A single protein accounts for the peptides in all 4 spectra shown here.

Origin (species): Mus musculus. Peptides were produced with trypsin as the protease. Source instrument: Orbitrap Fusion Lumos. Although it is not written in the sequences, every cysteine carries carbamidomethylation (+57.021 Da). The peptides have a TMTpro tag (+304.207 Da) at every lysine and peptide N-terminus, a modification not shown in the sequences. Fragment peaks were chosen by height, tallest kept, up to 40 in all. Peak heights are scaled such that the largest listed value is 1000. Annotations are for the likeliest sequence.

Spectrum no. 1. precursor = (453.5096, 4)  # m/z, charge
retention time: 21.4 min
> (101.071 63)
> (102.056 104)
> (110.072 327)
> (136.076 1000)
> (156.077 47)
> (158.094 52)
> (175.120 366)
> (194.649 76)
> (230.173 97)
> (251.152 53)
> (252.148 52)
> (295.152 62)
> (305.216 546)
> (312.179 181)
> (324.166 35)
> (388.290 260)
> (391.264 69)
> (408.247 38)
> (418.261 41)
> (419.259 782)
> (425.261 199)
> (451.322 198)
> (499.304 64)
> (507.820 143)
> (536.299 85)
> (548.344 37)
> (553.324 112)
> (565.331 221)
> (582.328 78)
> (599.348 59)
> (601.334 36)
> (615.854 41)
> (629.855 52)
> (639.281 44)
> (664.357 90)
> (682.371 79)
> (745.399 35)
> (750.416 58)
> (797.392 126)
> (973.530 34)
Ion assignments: 101.071 is imm(Q), 102.056 is imm(E), 110.072 is imm(H), 136.076 is imm(Y), 158.094 is y1-17, 175.120 is y1, 251.152 is internal LH, 295.152 is y2-17, 305.216 is intact tag, 312.179 is y2, 391.264 is a1, 419.259 is b1, 425.261 is y3, 499.304 is b3-17^2, 507.820 is b3^2, 536.299 is y4-17, 553.324 is y4, 565.331 is b4^2, 582.328 is b2, 629.855 is b5^2, 664.357 is y5-18, 682.371 is y5, 750.416 is b7^2, 797.392 is y6
Proposed peptides:
1. NYKDEQLHR (confidence 99%)

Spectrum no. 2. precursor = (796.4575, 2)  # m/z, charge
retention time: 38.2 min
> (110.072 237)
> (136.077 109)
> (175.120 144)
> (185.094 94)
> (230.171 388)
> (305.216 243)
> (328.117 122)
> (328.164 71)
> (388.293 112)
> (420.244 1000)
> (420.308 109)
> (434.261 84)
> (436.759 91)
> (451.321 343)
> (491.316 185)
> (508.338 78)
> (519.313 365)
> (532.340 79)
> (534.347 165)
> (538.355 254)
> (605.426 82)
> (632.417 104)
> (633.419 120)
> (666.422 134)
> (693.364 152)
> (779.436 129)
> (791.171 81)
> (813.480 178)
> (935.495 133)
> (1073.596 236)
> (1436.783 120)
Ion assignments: 136.077 is imm(Y), 305.216 is intact tag, 420.244 is b1, 451.321 is y1, 491.316 is a2, 519.313 is b2, 538.355 is y2, 666.422 is y3, 779.436 is b4, 813.480 is y4, 1073.596 is y6
Proposed peptides:
1. DVPYFQSK (confidence 99%)

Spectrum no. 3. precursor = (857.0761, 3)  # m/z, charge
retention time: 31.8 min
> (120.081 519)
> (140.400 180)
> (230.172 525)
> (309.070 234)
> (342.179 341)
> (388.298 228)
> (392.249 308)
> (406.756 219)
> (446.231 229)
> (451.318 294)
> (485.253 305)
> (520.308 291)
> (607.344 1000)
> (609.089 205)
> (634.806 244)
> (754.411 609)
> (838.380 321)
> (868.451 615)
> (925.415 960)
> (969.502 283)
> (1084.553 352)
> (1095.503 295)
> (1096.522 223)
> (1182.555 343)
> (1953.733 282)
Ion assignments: 120.081 is imm(F), 342.179 is y3-17, 392.249 is b1, 446.231 is y4, 520.308 is b2, 607.344 is b3, 754.411 is b4, 838.380 is y8, 868.451 is b5, 925.415 is y9, 969.502 is b6, 1095.503 is y11, 1182.555 is y12
Proposed peptides:
1. SQSFNTDTTTSGISSMSSSPSR (confidence 99%)

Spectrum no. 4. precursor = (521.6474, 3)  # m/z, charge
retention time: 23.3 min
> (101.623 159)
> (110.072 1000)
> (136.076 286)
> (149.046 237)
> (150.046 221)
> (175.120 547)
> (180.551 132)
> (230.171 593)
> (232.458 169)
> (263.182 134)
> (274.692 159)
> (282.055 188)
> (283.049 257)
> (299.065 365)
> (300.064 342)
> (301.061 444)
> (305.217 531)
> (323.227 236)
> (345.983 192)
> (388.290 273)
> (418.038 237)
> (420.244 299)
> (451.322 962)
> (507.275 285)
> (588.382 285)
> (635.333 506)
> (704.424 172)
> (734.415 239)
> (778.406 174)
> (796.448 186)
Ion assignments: 110.072 is imm(H), 305.217 is intact tag, 420.244 is b1, 451.322 is y1, 507.275 is b2, 588.382 is y2, 635.333 is b3
Proposed peptides:
1. DSQVLQHK (confidence 99%)

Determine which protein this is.
Rapamycin-insensitive companion of mTOR (Rictor, Q6QI06).